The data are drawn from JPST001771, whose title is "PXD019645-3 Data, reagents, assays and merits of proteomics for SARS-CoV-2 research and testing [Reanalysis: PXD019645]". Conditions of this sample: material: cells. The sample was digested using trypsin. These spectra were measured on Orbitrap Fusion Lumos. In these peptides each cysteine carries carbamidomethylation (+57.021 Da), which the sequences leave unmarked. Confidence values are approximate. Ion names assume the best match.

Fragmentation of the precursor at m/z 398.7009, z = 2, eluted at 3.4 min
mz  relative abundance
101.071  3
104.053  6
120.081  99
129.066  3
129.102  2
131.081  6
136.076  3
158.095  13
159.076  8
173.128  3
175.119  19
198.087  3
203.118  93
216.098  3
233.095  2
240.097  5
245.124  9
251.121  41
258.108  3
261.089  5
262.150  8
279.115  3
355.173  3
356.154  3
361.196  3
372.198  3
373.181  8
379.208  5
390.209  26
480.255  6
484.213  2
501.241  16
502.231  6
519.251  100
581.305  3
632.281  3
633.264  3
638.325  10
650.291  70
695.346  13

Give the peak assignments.
175.119 [y1], 379.208 [y3], 480.255 [y4], 581.305 [y5], 638.325 [y6], 695.346 [y7], 159.076 [b2], 216.098 [b3], 158.095 [y1-NH3], 361.196 [y3-H2O], 198.087 [b3-H2O], 131.081 [a2], 120.081 [imm. F]

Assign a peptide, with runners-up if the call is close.
TGGTTFGR
ID confidence: very high

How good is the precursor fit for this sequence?
That is an error of -0.3 ppm, since the calculated m/z is 398.7010.

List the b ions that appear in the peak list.
b2 and b3.

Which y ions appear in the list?
y1, y3, y4, y5, y6 and y7.

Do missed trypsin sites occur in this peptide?
None were missed.